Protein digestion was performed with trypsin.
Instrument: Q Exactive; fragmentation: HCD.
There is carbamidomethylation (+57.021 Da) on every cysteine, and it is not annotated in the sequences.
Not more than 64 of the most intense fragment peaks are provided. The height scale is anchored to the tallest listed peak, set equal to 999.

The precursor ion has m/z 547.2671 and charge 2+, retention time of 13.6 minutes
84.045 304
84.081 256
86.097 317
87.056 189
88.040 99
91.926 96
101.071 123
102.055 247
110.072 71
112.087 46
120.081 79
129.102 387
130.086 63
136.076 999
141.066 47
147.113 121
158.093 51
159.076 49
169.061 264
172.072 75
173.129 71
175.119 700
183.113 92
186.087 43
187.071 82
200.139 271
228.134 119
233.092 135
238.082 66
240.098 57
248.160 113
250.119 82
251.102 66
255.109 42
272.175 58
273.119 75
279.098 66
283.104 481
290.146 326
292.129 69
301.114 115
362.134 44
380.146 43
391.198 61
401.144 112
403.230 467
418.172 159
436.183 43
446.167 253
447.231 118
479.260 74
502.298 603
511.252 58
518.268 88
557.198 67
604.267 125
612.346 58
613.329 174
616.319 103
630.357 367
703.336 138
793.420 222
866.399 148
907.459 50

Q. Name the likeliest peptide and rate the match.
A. {"EGNYQVIDR": 0.99}

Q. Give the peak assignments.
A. imm(E-H2O) = 84.045, imm(L/I) = 86.097, imm(N) = 87.056, imm(D) = 88.040, imm(Q) = 101.071, a1 = 102.055, imm(R-NH3) = 112.087, imm(Y) = 136.076, y1-NH3 = 158.093, a2 = 159.076, b2-H2O = 169.061, internal GN = 172.072, y1 = 175.119, b2 = 187.071, internal QV-CO = 200.139, internal QV = 228.134, a3 = 273.119, b3-H2O = 283.104, y2 = 290.146, internal YQ = 292.129, b3 = 301.114, internal YQV = 391.198, y3 = 403.230, b4-H2O = 446.167, y4 = 502.298, y5-H2O = 612.346, y5-NH3 = 613.329, y5 = 630.357, y6 = 793.420, y7 = 907.459

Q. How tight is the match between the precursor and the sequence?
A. Calculated m/z: 547.2673; error: -0.3 ppm.

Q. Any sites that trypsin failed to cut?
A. Zero missed sites.

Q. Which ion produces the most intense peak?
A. m/z 136.076 is labelled imm(Y), which refers to the immonium ion of tyrosine.